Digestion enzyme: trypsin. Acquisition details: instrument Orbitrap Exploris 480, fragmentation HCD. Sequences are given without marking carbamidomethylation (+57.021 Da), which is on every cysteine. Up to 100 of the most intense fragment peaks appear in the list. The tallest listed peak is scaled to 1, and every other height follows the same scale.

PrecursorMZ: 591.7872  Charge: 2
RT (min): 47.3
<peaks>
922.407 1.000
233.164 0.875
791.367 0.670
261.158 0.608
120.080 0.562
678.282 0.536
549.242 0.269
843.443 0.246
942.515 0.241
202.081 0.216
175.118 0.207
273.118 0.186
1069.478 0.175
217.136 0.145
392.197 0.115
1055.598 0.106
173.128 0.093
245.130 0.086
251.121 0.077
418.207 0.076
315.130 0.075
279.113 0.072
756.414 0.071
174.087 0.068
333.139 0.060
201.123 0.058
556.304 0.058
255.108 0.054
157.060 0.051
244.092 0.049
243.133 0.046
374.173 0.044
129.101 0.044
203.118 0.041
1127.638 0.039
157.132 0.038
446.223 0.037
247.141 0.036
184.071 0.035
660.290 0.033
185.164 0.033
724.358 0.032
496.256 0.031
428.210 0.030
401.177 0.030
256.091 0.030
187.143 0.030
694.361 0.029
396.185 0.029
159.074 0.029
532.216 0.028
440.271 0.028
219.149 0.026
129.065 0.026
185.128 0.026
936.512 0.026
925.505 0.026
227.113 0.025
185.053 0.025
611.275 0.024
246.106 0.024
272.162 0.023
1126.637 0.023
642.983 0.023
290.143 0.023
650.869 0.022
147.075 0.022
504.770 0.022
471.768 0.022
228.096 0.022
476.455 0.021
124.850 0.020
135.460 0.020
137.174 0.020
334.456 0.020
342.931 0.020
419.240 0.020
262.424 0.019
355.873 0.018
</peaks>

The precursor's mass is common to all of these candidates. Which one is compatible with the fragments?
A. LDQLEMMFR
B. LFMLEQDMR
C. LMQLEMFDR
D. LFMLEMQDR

Choice D (LFMLEMQDR). Matching b and y ions: 2 for A, 9 for B, 4 for C and 11 for D.

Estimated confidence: secure
Explained peaks: 120.08: imm(F); 175.12: y1; 217.14: int(ML-CO); 233.16: a2; 243.13: int(LE); 244.09: int(QD); 245.13: int(ML); 251.12: int(FM-CO); 261.16: b2; 273.12: y2-NH3; 279.11: int(FM); 290.14: y2; 374.17: int(MLE); 392.20: b3; 396.19: y6^2; 401.18: y3-NH3; 418.21: y3; 532.22: y4-NH3; 549.24: y4; 678.28: y5; 791.37: y6; 922.41: y7; 1069.48: y8